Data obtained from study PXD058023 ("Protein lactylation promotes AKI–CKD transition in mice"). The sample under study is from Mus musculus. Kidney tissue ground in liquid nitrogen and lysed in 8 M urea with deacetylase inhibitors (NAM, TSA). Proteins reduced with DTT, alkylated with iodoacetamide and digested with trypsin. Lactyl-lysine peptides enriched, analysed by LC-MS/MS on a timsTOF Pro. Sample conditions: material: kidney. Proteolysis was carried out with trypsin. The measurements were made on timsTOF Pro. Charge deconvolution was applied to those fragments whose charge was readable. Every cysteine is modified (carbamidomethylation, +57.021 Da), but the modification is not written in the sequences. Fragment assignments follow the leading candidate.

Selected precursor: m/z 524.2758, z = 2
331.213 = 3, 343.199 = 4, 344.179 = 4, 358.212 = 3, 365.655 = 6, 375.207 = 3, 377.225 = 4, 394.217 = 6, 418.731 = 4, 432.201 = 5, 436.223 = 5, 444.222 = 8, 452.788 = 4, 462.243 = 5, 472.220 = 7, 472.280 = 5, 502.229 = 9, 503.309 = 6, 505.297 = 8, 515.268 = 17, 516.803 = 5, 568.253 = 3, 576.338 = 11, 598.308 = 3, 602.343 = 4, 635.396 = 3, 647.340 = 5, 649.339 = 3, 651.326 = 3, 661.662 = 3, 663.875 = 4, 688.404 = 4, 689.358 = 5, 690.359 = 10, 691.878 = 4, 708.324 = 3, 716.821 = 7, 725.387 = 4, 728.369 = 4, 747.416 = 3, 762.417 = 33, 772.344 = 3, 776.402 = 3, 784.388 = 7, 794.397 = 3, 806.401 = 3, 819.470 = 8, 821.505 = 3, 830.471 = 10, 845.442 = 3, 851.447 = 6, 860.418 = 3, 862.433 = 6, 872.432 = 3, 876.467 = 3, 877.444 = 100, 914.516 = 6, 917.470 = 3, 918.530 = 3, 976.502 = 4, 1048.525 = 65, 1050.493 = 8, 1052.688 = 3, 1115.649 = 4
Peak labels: y4 at 505.297, y5 +A at 576.338, y6 +W at 762.417, y7 +D at 877.444, b4 at 472.220, y7-NH3 at 860.418, a4 at 444.222, precursor-H2O++ at 515.268
Best match: AVDWAKSGK[hydroxyisobutyryl] - 45%; alternatively AVDWAK[hydroxyisobutyryl]SGK - 40%
Positional isomers that this scan does not fully resolve.
Taxon: Mus musculus